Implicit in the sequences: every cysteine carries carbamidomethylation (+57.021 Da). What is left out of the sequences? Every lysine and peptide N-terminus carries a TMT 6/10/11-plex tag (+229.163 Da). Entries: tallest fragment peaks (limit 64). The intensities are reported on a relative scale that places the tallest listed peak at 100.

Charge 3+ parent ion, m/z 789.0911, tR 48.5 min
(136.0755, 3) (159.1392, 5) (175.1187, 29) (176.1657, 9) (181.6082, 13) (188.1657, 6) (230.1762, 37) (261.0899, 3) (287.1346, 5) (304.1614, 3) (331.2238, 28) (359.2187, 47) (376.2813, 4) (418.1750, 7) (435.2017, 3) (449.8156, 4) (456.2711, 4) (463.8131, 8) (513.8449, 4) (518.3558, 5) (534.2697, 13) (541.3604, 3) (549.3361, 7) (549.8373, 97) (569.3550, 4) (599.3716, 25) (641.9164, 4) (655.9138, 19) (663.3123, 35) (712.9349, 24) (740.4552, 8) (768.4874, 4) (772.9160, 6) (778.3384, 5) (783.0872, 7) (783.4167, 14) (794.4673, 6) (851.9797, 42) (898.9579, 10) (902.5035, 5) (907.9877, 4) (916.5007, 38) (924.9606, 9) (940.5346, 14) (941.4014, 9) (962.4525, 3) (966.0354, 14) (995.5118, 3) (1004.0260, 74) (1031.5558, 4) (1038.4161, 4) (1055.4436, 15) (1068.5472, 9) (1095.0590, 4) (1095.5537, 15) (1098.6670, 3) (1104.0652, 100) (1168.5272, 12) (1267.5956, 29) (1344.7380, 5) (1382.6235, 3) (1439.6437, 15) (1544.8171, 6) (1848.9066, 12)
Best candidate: EPIKGDVLNYDEVMER
ID confidence: very high, 99%
Elemental formula: C98[13C]8H171N23[15N]2O33S
Mass error: +4.8 ppm
Explained intensity: 70%
Backbone bonds with an ion: 15 of 15
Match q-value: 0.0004
Source protein: Formate acetyltransferase 1 (pflB, P09373)
Precursor neutral mass: 2364.251 Da
Cleavage: one end was not made by the enzyme
Residues whose order the peaks leave open: none
Fragment assignments: 549.8373 = b6(2+) | 1004.0260 = y15(2+) | 359.2187 = b1 | 851.9797 = b11(2+) | 916.5007 = b12(2+) | 663.3123 = y5 | 175.1187 = y1 | 1267.5956 = y10 | 331.2238 = a1 | 599.3716 = b7(2+) | 712.9349 = b9(2+) | 655.9138 = b8(2+) | 1055.4436 = y8 | 1439.6437 = y12 | 966.0354 = b13(2+) | 783.4167 = parent-17(3+) | 534.2697 = y4 | 1168.5272 = y9 | 898.9579 = y13(2+) | 941.4014 = y7 | 463.8131 = b4(2+) | 740.4552 = int. PIKGD | 418.1750 = y3-17 | 783.0872 = parent-18(3+) | 794.4673 = b10(2+) | 778.3384 = y6 | 287.1346 = y2-17 | 569.3550 = b3 | 1031.5558 = b14(2+) | 456.2711 = b2 | 907.9877 = b12-17(2+) | 1038.4161 = y8-17 | 435.2017 = y3 | 1382.6235 = y11 | 261.0899 = int. ME | 541.3604 = a3 | 995.5118 = y15-17(2+) | 1098.6670 = b6 | 304.1614 = y2 | 136.0755 = imm Y

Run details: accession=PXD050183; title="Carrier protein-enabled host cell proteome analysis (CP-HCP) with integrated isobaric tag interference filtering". In terms of species, the sample is from Escherichia coli. The sample: strain: DH5-alpha; material: cell lysate digest; medium: LB broth. Digest: trypsin. For these measurements the instrument was Orbitrap Fusion and fragmentation was done by HCD.